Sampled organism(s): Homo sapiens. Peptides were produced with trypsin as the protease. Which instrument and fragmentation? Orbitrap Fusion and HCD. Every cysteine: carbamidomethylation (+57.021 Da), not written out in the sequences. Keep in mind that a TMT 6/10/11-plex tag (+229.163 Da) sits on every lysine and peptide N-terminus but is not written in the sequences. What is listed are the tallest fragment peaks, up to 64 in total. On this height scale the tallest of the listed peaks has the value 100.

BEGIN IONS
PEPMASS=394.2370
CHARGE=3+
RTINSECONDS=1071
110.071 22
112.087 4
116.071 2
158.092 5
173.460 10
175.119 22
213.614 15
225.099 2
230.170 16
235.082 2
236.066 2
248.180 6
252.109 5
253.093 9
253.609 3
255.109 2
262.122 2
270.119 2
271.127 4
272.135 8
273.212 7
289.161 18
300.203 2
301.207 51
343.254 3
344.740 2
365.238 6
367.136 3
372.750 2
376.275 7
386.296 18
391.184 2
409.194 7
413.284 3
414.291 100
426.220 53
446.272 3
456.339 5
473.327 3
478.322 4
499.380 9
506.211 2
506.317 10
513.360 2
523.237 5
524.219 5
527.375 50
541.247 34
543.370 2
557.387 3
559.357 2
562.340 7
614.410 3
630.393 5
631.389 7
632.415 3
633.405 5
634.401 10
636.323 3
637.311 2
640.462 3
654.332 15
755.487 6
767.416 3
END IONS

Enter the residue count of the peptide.
Length: 8 residues.

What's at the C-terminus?
It is arginine (R).

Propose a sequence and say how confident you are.
#1 ALLLDHNR (confidence 99%)

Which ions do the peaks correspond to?
414.291 b2, 426.220 y3, 301.207 b1, 527.375 b3, 541.247 y4, 175.119 y1, 110.071 immonium H, 386.296 a2, 289.161 y2, 230.170 cleaved tag, 654.332 y5, 213.614 y3++, 499.380 a3, 253.093 internal-DH, 272.135 y2-NH3, 409.194 y3-NH3, 273.212 a1, 755.487 b5, 158.092 y1-NH3, 523.237 y4-H2O, 524.219 y4-NH3, 252.109 internal-HN, 112.087 immonium R-NH3, 271.127 y4++, 636.323 y5-H2O, 640.462 b4, 367.136 internal-DHN, 767.416 y6, 262.122 y4-H2O++, 637.311 y5-NH3, 225.099 internal-DH-CO

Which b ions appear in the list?
b1, b2, b3, b4 and b5.

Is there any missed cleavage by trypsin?
No.

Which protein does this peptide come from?
Leucine-rich repeat-containing protein 26 (LRRC26, Q2I0M4), residues 75 to 82.

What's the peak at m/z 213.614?
The peak at m/z 213.614 comes from y3++, that is, the last 3 residues (HNR), charge 2+.